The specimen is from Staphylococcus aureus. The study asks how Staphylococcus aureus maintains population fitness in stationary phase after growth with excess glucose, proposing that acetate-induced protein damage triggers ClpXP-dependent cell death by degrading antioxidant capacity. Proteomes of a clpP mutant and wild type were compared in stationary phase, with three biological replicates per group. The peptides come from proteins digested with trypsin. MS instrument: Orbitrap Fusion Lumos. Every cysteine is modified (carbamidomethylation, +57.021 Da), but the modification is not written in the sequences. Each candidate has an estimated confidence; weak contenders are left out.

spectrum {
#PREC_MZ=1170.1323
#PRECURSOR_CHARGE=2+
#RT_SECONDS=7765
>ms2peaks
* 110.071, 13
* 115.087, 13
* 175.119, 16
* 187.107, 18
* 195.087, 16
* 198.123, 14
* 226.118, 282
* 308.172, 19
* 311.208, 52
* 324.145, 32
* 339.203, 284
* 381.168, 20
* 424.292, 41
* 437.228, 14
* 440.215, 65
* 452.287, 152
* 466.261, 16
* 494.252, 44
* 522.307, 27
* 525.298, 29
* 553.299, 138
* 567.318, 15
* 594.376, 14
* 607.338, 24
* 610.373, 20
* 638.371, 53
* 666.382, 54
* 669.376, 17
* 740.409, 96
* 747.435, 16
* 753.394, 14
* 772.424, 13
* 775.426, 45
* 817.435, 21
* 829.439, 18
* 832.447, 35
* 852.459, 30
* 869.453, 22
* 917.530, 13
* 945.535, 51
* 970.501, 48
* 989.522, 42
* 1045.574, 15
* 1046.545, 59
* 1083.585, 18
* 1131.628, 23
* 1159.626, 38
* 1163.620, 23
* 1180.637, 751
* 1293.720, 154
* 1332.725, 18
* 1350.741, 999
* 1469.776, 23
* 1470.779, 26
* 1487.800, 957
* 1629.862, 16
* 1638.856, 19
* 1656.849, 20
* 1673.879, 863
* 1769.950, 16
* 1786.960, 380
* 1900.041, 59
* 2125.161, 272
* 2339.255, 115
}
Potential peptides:
* DVPQIIWHGLPLTEAFLFSR: 0.99
Modified residues: none; Monoisotopic mass: 2338.2474 Da; Intensity explained: 93%; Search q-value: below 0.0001; Protein's organism: Staphylococcus aureus; Order taken from the database: D1-V2, P3-Q4, L17-S19
Ions assigned:
| m/z | ion |
|---|---|
| 175.12 | y1 |
| 522.31 | y4 |
| 669.38 | y5 |
| 740.41 | y6 |
| 869.45 | y7 |
| 970.50 | y8 |
| 1083.59 | y9 |
| 1180.64 | y10 |
| 1293.72 | y11 |
| 1350.74 | y12 |
| 1487.80 | y13 |
| 1673.88 | y14 |
| 1786.96 | y15 |
| 1900.04 | y16 |
| 2125.16 | y18 |
| 440.22 | b4 |
| 553.30 | b5 |
| 666.38 | b6 |
| 852.46 | b7 |
| 989.52 | b8 |
| 1046.55 | b9 |
| 1159.63 | b10 |
| 1163.62 | y10-NH3 |
| 1332.73 | y12-H2O |
| 1470.78 | y13-NH3 |
| 1656.85 | y14-NH3 |
| 1769.95 | y15-NH3 |
| 187.11 | a2 |
| 1131.63 | a10 |
| 2339.26 | parent |
| 195.09 | internal HG |
| 198.12 | internal PQ-CO |
| 226.12 | internal PQ |
| 308.17 | internal HGL |
| 324.15 | internal WH |
| 339.20 | internal PQI |
| 381.17 | internal WHG |
| 437.23 | internal IWH |
| 452.29 | internal PQII |
| 494.25 | internal IWHG |
| 638.37 | internal PQIIW |
| 775.43 | internal PQIIWH |
| 110.07 | immonium H |